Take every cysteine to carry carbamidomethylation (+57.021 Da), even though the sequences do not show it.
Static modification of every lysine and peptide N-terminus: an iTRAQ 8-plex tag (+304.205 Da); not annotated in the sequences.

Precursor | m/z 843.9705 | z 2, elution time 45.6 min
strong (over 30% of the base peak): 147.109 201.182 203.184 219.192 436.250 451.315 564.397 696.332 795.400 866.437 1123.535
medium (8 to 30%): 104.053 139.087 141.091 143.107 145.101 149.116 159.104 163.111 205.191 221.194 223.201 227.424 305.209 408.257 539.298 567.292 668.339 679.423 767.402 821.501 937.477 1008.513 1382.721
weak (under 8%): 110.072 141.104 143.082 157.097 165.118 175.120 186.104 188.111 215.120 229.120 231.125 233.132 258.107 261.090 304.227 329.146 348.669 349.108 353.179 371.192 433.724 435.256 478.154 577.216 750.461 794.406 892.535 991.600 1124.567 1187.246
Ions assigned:
y1	451.32
y2	564.40
y3	679.42
y4	750.46
y5	821.50
y6	892.54
y7	991.60
b1	436.25
b2	567.29
b3	696.33
b4	795.40
b5	866.44
b6	937.48
b7	1008.51
b8	1123.54
a1	408.26
a2	539.30
a3	668.34
a4	767.40
int(AA)	143.08
int(AAD)	258.11
int(ME)	261.09
int(AAAD)	329.15
int(EVAA)	371.19
immonium M	104.05
tag ion	305.21
Best candidate: MMEVAAADIK 99%
Modifications: only the fixed ones | Chemical formula: C59[13C]14H127N17[15N]2O21S2 | Calculated mass: 1685.9306 Da | Cleavages seen: 9 of 9 | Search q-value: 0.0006 | Taxon: Capra hircus | Precursor neutral mass: 1685.926 Da | Order not fixed by the main ion series: none

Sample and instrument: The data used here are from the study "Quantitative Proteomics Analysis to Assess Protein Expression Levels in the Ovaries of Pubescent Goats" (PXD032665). Sample species: Capra hircus. The study compares ovarian protein abundance between prepubertal and pubertal goats of an indigenous breed to find proteins linked to puberty onset. Left ovaries from three prepubertal and three pubertal goats were labelled with iTRAQ, pooled and analysed together by LC-MS/MS. Recorded for this sample: strain: Anhui white goat; material: ovary; itraq mix: prepubertal and pubertal ovaries. Digestion protease: trypsin. Acquisition was done on Q Exactive HF.